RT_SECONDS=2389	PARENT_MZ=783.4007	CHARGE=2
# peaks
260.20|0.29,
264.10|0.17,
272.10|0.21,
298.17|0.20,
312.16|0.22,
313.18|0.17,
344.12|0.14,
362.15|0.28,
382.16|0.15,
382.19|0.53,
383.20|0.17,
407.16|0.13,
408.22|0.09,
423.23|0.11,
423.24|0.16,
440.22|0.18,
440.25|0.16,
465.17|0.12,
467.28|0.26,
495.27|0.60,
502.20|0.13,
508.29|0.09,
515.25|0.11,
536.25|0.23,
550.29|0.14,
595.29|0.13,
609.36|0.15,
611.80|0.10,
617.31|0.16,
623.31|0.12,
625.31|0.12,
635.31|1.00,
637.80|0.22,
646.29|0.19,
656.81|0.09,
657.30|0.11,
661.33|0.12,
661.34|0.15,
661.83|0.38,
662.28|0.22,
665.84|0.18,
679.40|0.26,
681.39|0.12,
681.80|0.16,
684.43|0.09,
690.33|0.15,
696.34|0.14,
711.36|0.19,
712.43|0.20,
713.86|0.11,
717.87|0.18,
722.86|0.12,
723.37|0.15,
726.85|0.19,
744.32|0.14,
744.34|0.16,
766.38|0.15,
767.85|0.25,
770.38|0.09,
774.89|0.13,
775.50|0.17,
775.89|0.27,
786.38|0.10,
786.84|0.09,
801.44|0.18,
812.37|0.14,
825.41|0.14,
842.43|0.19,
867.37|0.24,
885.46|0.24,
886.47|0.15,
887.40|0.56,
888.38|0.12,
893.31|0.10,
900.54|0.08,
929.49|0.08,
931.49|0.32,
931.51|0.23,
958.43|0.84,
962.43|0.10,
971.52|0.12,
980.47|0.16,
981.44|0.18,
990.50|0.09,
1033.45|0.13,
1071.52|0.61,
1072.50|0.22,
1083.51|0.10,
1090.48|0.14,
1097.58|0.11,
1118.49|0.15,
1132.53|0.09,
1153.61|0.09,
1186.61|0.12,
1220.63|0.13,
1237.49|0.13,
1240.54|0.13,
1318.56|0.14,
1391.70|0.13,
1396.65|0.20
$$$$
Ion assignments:
b3: 382.19
y3: 423.24
a4: 467.28
b4: 495.27
y9(2+): 536.25
y5-18: 617.31
y5: 635.31
y11(2+): 661.34
b6: 679.40
b12(2+): 696.34
y12(2+): 717.87
p-17(2+): 774.89
y7: 887.40
b8: 931.49
y8: 958.43
y9: 1071.52
b12: 1391.70
Peptide candidates:
#1 MIHLLAHDPDFTR, 0.99
Calculated monoisotopic mass: 1564.7820 Da
Intensity explained: 33%
Cleavages seen: 9 of 12
From protein: Sister chromatid cohesion protein PDS5 homolog A (PDS5A, Q29RF7)
Protein positions: 1005-1017
Precursor neutral mass: 1564.787 Da
Cleavage: one end was not made by the enzyme

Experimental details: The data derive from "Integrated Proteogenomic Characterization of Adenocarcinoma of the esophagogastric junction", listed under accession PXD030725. Material from Homo sapiens was analysed. The sample: material: esophagogastric junction tissue. Protease used: trypsin. Acquisition was done on autoflex.